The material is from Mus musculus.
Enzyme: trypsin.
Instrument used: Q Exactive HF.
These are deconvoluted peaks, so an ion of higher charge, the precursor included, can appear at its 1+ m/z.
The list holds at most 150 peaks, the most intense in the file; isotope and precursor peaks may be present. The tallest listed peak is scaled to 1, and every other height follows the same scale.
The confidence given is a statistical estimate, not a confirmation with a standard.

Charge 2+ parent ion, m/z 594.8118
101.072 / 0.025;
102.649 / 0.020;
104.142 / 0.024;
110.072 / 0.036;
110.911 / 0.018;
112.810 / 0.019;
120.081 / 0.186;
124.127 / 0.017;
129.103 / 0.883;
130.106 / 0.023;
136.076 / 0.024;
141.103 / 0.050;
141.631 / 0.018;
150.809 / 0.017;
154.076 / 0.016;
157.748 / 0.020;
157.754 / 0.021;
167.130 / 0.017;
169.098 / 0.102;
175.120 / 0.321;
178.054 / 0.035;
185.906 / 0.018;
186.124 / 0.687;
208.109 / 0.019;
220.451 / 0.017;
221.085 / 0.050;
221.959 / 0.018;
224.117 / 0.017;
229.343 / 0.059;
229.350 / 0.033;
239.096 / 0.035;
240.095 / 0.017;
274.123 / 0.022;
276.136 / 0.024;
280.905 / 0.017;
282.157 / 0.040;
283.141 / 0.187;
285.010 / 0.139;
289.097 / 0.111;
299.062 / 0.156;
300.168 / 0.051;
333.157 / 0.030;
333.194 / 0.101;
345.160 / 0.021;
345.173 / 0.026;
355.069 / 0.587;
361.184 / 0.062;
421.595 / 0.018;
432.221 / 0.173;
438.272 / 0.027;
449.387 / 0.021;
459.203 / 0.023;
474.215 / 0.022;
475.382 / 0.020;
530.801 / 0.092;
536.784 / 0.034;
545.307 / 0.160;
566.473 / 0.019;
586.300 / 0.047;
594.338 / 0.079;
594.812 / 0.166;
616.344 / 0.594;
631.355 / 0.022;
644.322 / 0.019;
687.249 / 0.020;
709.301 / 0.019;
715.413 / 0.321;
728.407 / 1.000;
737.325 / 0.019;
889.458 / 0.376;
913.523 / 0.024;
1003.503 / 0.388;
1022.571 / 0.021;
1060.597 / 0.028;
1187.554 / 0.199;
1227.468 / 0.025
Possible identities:
1. GKNC[+71.0371]VAIAADR [90%]
Molecular formula: C48H85N17O16S
Calculated monoisotopic mass: 1187.6081 Da
Bond coverage: 8 of 10
From protein: Proteasome subunit beta type-3 (Psmb3, Q9R1P1)
Species: Mus musculus
Measured neutral mass: 1187.609 Da
Residues the ladder does not order: G1-K2, A9-D10
Interpreted peaks: 169.098 (b(2)-NH3); 175.120 (y(1)); 186.124 (b(2)); 274.123 (int(C[+71.0371]V)); 282.157 (b(3)-H2O); 283.141 (b(3)-NH3); 289.097 (int(NC[+71.0371])); 300.168 (b(3)); 345.160 (int(C[+71.0371]VA)); 361.184 (y(3)); 432.221 (y(4)); 459.203 (int(NC[+71.0371]VA)); 474.215 (b(4)); 545.307 (y(5)); 586.300 (precursor-NH3²⁺); 594.812 (precursor²⁺); 616.344 (y(6)); 644.322 (b(6)); 715.413 (y(7)); 889.458 (y(8)); 1003.503 (y(9))